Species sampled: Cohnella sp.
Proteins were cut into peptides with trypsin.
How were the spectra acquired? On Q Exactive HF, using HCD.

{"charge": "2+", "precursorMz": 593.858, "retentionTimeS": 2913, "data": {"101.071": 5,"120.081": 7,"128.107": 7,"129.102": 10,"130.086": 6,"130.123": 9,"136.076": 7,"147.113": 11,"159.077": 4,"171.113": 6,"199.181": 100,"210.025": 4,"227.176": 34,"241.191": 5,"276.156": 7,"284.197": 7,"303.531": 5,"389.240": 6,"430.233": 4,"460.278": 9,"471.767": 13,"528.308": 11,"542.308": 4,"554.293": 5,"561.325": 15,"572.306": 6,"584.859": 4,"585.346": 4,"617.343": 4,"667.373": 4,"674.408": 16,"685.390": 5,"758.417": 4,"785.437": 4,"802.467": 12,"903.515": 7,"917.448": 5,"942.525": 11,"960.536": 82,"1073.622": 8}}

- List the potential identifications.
  #1 LLGTQLTAIEK 0.99

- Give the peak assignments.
  147.113 -> y1, 276.156 -> y2, 389.240 -> y3, 460.278 -> y4, 561.325 -> y5, 674.408 -> y6, 802.467 -> y7, 903.515 -> y8, 960.536 -> y9, 1073.622 -> y10, 227.176 -> b2, 284.197 -> b3, 129.102 -> y1-H2O, 130.086 -> y1-NH3, 785.437 -> y7-NH3, 942.525 -> y9-H2O, 471.767 -> y9-H2O²⁺, 528.308 -> y10-H2O²⁺, 199.181 -> a2, 585.346 -> p-NH3²⁺, 159.077 -> int GT, 171.113 -> int LG, 101.071 -> immonium Q

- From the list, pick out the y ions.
  y1, y2, y3, y4, y5, y6, y7, y8, y9 and y10.